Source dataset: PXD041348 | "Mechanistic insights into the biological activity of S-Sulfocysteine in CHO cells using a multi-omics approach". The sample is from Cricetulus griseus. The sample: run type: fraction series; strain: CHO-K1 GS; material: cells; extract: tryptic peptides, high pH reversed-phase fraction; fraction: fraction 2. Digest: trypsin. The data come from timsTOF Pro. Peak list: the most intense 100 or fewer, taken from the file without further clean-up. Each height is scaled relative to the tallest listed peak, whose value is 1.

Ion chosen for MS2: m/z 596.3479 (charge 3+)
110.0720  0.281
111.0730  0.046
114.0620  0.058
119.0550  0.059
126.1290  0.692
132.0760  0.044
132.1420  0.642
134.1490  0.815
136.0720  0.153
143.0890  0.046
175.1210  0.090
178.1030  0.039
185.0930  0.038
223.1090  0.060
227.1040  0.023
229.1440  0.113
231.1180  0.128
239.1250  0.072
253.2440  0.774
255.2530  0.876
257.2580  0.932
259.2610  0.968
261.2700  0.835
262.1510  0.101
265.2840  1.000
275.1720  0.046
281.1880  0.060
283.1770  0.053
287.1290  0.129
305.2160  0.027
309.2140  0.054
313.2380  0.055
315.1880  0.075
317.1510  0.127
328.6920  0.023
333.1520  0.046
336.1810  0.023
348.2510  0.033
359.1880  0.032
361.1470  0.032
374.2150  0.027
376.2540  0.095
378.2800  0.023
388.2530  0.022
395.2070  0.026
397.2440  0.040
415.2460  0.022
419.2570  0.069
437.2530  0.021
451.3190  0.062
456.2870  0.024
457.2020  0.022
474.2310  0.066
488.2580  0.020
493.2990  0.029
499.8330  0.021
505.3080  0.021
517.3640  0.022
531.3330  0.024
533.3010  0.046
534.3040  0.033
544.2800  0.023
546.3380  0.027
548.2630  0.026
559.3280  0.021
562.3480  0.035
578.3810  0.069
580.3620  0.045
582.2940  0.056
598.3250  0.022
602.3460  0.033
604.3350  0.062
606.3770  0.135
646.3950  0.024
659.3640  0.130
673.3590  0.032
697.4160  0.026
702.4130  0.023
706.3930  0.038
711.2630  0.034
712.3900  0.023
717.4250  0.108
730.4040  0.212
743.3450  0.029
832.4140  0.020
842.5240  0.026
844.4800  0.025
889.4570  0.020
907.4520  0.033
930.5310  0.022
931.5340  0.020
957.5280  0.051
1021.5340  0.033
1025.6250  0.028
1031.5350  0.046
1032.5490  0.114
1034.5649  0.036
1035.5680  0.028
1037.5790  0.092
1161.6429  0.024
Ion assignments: y_1 at 451.3190, y_2 at 580.3620, y_3 at 717.4250, y_10^2 at 706.3930, b_1 at 376.2540, b_3 at 602.3460, b_4 at 659.3640, b_5 at 730.4040, b_7 at 957.5280, b_9^2 at 604.3350, y_2-H2O at 562.3480, b_5-H2O at 712.3900, a_1 at 348.2510, a_5 at 702.4130, immonium H at 110.0720, tag ion at 305.2160, tag reporter at 126.1290, tag reporter at 132.1420, tag reporter at 134.1490
Rank 1: (+304.21)-APEGALNIHEK(+304.21) (prob. 90%)
Elemental formula: C67[13C]14H133N17[15N]4O23
Error: -0.9 ppm
Intensity explained: 28%
Bond coverage: 8 of 10
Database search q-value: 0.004
Protein's organism: Cricetulus griseus
Termini: one end was not made by the enzyme